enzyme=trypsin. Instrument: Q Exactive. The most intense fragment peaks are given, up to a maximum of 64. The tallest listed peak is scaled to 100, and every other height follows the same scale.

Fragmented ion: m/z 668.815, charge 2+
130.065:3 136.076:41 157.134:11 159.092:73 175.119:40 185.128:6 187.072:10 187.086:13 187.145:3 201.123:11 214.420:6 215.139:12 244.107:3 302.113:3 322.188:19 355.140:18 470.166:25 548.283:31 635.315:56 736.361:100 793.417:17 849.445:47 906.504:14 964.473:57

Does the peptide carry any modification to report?
No, none.

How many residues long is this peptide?
Its length is 11 residues.

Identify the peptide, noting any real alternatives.
EGWDLTSPEFR
Posterior probability: 0.99

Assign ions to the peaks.
736.36 y6, 159.09 immonium W, 964.47 y8, 635.32 y5, 849.45 y7, 175.12 y1, 548.28 y4, 470.17 b4-H2O, 322.19 y2, 355.14 b3-H2O, 215.14 int LT, 187.07 b2, 302.11 int WD, 244.11 int GW, 187.15 int LT-CO

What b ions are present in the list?
b2.

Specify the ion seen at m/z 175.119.
m/z: 175.119 | Ion: y1 | Description: the last residue (R), charge 1+

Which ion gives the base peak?
At m/z 736.361 the ion is y6, which denotes the last 6 residues (TSPEFR), charge 1+.

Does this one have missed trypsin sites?
The peptide contains none.